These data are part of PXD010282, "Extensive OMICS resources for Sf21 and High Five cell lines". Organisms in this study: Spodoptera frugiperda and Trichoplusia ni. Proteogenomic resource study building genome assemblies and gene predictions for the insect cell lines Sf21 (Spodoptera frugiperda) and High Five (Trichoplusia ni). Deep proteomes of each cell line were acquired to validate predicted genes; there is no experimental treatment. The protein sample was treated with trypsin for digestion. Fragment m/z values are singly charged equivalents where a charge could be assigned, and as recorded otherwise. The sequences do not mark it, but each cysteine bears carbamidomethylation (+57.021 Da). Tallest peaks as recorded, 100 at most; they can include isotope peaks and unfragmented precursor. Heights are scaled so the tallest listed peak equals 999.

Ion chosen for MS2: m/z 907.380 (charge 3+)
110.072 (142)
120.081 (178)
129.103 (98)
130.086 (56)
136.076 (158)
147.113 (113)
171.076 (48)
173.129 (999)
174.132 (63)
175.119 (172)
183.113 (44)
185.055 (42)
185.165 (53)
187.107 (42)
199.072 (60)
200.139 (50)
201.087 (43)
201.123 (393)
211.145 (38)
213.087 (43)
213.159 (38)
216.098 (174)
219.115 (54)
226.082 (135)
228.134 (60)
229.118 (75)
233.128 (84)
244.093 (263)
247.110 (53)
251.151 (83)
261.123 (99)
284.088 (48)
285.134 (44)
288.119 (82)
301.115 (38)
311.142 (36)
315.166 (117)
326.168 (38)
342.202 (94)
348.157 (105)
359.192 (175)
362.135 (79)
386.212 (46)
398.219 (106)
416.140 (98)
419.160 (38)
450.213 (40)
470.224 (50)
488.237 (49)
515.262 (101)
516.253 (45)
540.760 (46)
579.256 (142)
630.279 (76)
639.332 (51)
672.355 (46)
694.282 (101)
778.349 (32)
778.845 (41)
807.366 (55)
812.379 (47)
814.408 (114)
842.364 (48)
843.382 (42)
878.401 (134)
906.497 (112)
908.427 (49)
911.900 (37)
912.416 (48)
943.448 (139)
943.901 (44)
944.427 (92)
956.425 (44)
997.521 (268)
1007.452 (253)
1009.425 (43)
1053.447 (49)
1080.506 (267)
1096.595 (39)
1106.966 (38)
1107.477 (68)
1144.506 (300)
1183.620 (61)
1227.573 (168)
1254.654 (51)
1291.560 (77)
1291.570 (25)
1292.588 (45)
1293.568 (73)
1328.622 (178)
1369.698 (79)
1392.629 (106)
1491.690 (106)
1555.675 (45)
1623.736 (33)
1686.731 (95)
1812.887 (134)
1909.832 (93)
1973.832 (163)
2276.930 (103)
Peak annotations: 175.119 y1 +R, 450.213 y3 +M(+15.99)Q, 579.256 y4 +E, 694.282 y5 +D, 807.366 y6 +I, 878.401 y7 +A, 1007.452 y8 +E, 1144.506 y9 +H, 1291.570 y10 +F, 1392.629 y11 +T, 1555.675 y12 +Y, 778.349 y12 2+, 1686.731 y13 +M, 943.901 y15 2+ +AE, 1973.832 y16 +S, 2276.930 y19 +GDM, 201.123 b2 +SL, 315.166 b3 +N, 386.212 y3-CH4SO, 814.408 y7-CH4SO, 943.448 y8-CH4SO, 1080.506 y9-CH4SO, 1227.573 y10-CH4SO, 1328.622 y11-CH4SO, 1491.690 y12-CH4SO, 1909.832 y16-CH4SO, 183.113 b2-H2O, 173.129 a2, 288.119 SAE internal, 301.115 NEG internal, 416.140 NEGD internal, 419.160 MSAE internal, 110.072 immonium H, 120.081 immonium F, 136.076 immonium Y, 174.132 a2 13C, 778.845 y12 2+ 13C
Proposed peptides:
#1 SLNEGDMSAEMYTFHEAIDEM(+15.99)QR (confidence 99%)
Modifications: oxidation on M21 | Calculated monoisotopic mass: 2719.1200 Da | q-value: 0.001 | Neutral mass: 2719.118 Da | Residues the ladder does not order: S1-L2, G5-M7, A9-E10, M21-Q22